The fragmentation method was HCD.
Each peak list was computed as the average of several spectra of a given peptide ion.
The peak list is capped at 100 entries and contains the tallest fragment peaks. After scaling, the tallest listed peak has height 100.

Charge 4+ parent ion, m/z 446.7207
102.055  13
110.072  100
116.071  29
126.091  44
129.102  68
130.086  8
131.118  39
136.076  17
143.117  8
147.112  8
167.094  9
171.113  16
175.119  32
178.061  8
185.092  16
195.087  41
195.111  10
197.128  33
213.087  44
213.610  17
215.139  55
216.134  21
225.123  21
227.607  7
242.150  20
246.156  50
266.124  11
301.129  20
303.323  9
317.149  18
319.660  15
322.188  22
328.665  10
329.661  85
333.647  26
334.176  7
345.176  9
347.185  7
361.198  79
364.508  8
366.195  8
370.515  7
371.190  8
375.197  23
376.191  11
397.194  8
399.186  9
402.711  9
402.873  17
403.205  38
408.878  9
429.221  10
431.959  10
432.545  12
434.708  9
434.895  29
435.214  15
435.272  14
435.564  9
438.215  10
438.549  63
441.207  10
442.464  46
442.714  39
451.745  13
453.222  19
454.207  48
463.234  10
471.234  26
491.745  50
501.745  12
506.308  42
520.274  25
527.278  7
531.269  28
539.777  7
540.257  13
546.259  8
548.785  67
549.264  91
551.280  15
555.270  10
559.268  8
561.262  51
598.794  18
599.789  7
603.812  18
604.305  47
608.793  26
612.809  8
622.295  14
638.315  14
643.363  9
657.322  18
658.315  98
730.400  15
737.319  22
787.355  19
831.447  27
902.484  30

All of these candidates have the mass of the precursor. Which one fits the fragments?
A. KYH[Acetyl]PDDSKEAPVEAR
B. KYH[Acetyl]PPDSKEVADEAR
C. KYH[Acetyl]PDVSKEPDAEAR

(C)

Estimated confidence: 99%
Peak annotations: 110.072 = H immonium | 658.315 = y6 | 329.661 = y6^2 | 438.549 = y12^3 | 561.262 = y5 | 246.156 = y2 | 454.207 = b3-NH3 | 442.464 = precursor-NH3^4 | 442.714 = precursor-NH3^4 M+1 | 175.119 = y1 | 608.793 = y11^2 | 471.234 = b3 | 333.647 = b5-NH3^2 | 375.197 = y3 | 453.222 = b3-H2O | 787.355 = y7 | 657.322 = y12^2 | 136.076 = Y immonium | 435.214 = b7^2 | 551.280 = y10^2 | 102.055 = E immonium | 501.745 = y9^2 | 376.191 = b9^3 | 555.270 = b9-NH3^2 | 399.186 = internal PDVS | 345.176 = internal SKE | 599.789 = y11-H2O^2 | 527.278 = internal PDVSK | 227.607 = b3-NH3^2